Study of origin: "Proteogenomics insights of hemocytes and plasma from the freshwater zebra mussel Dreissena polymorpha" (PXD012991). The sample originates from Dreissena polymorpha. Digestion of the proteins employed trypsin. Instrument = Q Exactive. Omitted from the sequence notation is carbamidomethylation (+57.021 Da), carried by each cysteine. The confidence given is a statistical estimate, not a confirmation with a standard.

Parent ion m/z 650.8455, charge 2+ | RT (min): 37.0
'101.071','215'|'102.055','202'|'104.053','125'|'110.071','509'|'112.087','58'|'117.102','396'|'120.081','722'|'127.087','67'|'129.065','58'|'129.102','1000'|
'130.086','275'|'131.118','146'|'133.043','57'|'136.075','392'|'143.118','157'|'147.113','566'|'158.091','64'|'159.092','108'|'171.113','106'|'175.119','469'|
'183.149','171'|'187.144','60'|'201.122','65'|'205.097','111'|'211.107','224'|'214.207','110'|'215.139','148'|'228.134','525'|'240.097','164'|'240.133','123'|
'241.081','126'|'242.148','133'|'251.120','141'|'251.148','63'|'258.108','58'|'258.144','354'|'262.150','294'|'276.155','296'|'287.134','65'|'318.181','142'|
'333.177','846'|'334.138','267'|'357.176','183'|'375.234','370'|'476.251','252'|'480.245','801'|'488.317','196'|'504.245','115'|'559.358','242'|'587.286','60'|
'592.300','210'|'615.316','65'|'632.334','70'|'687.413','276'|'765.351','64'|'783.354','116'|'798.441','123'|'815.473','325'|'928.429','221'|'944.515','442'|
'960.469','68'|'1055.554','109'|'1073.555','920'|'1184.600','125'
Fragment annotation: 101.071 [immonium Q], 102.055 [immonium E], 112.087 [immonium R-NH3], 158.091 [y1-NH3], 175.119 [y1], 211.107 [b2-NH3], 228.134 [b2], 262.150 [y2], 357.176 [b3], 375.234 [y3], 488.317 [y4], 559.358 [y5], 592.300 [y10-H2O 2+], 687.413 [y6], 798.441 [y7-NH3], 815.473 [y7], 944.515 [y8], 1055.554 [y9-H2O], 1073.555 [y9]
Candidate peptides:
1. VQEEQQALLSR: 99%
Modifications: none; Theoretical neutral mass: 1299.6783 Da; Intensity explained: 35%; Neutral mass: 1299.676 Da; Residues the ladder does not order: V1-Q2